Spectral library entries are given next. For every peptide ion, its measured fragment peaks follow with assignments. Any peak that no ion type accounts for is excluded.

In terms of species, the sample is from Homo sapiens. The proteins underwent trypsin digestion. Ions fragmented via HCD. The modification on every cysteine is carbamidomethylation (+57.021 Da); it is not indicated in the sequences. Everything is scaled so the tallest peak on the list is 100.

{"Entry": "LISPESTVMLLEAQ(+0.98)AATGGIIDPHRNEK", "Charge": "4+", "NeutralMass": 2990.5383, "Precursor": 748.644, "peaks": [[102.055,12.7,"immonium E"],[104.053,26.7,"immonium M"],[129.103,14.6,"y1-18"],[130.086,8.6,"y1-17"],[147.113,17.0,"y1"],[199.181,48.9,"a2"],[201.087,12.8,"EA internal"],[227.176,27.1,"b2"],[243.134,19.4,"LE internal"],[314.135,10.8,"SPE internal"],[314.208,10.8,"b3"],[390.709,10.2,"y6^2"],[514.253,8.3,"PESTV internal"],[589.819,8.3,"y10^2"],[618.328,22.9,"y11^2"],[668.854,28.5,"y12^2"],[704.372,44.4,"y13^2"],[739.889,42.8,"y14^2"],[780.411,100.0,"y6"],[795.403,12.5,"y15-18^2"],[804.411,31.2,"y15^2"],[809.440,9.7,"b8-18"],[827.449,13.0,"b8"],[839.929,50.6,"y16^2"],[895.440,30.0,"y7"],[904.451,49.2,"y17^2"],[940.479,12.0,"b9-18"],[958.493,44.1,"b9"],[960.995,28.2,"y18^2"],[1008.519,17.9,"y8"],[1017.531,9.1,"y19^2"],[1018.037,12.8,"y19^2+i"],[1053.559,7.9,"b10-18"],[1071.578,22.7,"b10"],[1184.658,8.0,"b11"],[1235.651,18.5,"y11"],[1336.703,12.3,"y12"]]}
P(correct): 0.99

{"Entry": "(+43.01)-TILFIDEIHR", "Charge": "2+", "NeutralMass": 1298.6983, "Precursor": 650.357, "peaks": [[120.081,9.0,"immonium F"],[145.061,4.7,"b1"],[175.119,11.7,"y1"],[199.180,3.8,"IL-28 internal"],[227.176,1.8,"IL internal"],[230.150,1.4,"a2"],[233.164,9.9,"LF-28 internal"],[240.134,66.7,"b2-18"],[258.145,30.7,"b2"],[261.159,7.6,"LF internal"],[295.151,4.9,"y2-17"],[312.177,7.6,"y2"],[343.234,3.9,"a3"],[371.228,32.9,"b3"],[391.711,1.2,"y6^2"],[425.258,6.9,"y3"],[465.248,6.7,"y7^2"],[518.298,4.6,"b4"],[521.786,1.9,"y8^2"],[554.304,22.2,"y4"],[652.305,3.6,"y5-17"],[669.330,42.6,"y5"],[782.414,58.9,"y6"],[911.477,1.8,"y7-18"],[912.461,5.6,"y7-17"],[929.483,100.0,"y7"],[1025.541,1.6,"y8-17"],[1042.565,48.5,"y8"]]}
P(correct): 0.99

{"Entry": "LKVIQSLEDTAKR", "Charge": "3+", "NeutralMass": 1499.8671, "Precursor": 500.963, "peaks": [[173.128,18.2,"SL-28 internal"],[175.119,56.6,"y1"],[185.165,53.2,"VI-28 internal"],[198.087,7.8,"QS-18 internal"],[201.123,8.0,"SL internal"],[213.160,17.1,"VI internal"],[216.098,9.7,"QS internal"],[238.153,13.6,"y4^2"],[242.150,28.0,"IQ internal"],[242.186,43.3,"b2"],[295.667,11.0,"y5^2"],[303.213,8.8,"y2"],[311.170,9.6,"IQS-18 internal"],[323.245,7.7,"b3-18"],[329.181,9.8,"IQS internal"],[341.218,12.6,"VIQ internal"],[341.255,31.2,"b3"],[351.182,7.9,"y6-18^2"],[374.251,23.8,"y3"],[454.340,6.9,"b4"],[475.298,56.3,"y4"],[515.269,38.3,"y9-18^2"],[515.762,43.7,"y9-17^2"],[524.274,14.2,"y9^2"],[572.314,8.1,"y5-18"],[580.817,13.9,"y10^2"],[590.325,70.4,"y5"],[630.354,7.0,"y11^2"],[651.419,8.3,"b6-18"],[669.430,14.3,"b6"],[694.400,6.3,"y12^2"],[701.357,21.3,"y6-18"],[719.368,92.8,"y6"],[832.451,34.5,"y7"],[901.475,10.8,"y8-18"],[919.483,100.0,"y8"],[1029.529,9.4,"y9-18"],[1030.517,23.5,"y9-17"],[1047.542,52.4,"y9"],[1160.633,7.8,"y10"]]}
P(correct): 0.99